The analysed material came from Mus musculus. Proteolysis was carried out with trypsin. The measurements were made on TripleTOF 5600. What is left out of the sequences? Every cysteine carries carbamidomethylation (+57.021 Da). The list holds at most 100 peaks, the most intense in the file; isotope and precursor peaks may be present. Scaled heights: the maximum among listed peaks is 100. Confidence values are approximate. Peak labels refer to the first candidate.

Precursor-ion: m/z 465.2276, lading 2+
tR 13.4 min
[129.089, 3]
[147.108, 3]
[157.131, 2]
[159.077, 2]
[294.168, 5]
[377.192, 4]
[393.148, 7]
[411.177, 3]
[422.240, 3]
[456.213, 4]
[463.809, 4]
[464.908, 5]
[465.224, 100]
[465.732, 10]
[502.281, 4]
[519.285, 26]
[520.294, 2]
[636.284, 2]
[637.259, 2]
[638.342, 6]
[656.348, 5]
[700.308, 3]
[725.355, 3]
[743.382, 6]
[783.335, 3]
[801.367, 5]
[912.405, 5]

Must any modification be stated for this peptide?
No modifications to list.

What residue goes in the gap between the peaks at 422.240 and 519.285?
The two peaks differ by 97.045; this matches proline (P), residue mass 97.053.

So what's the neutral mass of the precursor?
By the relation M = (m/z − 1.00728) × 2, M is 928.441 Da.

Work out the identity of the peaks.
y(3) +QFK (422.240) | y(4) +P (519.285) | y(5) +H (656.348) | y(6) +S (743.382) | b(6) (636.284) | b(7) +F (783.335) | b(4)-H2O (393.148) | a(2) (159.077) | prec-H2O++ (456.213) | prec++ (465.224)

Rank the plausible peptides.
  DASHPQFK (99%)

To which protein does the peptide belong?
Isochorismatase domain-containing protein 2A (Isoc2a, P85094), residues 171 to 178.